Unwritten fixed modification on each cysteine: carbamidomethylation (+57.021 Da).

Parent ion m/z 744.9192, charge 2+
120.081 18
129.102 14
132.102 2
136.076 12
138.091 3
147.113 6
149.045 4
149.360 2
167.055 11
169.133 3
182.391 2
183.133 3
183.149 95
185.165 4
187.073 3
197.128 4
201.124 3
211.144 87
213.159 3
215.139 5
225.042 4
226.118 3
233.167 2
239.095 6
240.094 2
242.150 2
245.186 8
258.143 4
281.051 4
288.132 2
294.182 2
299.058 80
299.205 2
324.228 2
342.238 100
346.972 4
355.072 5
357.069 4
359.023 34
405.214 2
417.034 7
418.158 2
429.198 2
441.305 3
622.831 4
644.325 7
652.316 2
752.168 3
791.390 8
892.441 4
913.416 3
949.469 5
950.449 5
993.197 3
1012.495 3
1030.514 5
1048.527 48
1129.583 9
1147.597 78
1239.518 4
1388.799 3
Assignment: SKGEELFTGVVPIL [98%]
Mods: none; Theoretical neutral mass: 1487.8235 Da; Error: +0.2 ppm; From protein: Green fluorescent protein (GFP, P42212); Protein's organism: Aequorea victoria; Observed mass: 1487.824 Da; Peptide ends: one end was not made by the enzyme; Residues whose order the peaks leave open: S1-L6
Marked peaks:
132.102: y1
245.186: y2
342.238: y3
441.305: y4
644.325: b6
791.390: b7
892.441: b8
949.469: b9
1048.527: b10
1147.597: b11
622.831: b12++
324.228: y3-H2O
1030.514: b10-H2O
1129.583: b11-H2O
258.143: internal TGV
405.214: internal FTGV
429.198: internal GEEL
120.081: imm(F)

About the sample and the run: Origin (species): Flavobacterium johnsoniae. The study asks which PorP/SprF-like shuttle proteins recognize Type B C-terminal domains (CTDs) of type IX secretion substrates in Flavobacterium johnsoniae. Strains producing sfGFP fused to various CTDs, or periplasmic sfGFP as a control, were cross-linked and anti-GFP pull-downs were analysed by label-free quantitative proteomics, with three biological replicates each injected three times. Conditions of this sample: strain: CJ1827 (streptomycin-resistant derivative of ATCC 17061); material: cell lysate; medium: Casitone Yeast Extract (CYE); extract: anti-GFP co-immunoprecipitation after DSSO cross-linking. Proteins were subjected to digestion with trypsin. Data were collected on Q Exactive Plus. Fragment m/z values are singly charged equivalents where a charge could be assigned, and as recorded otherwise.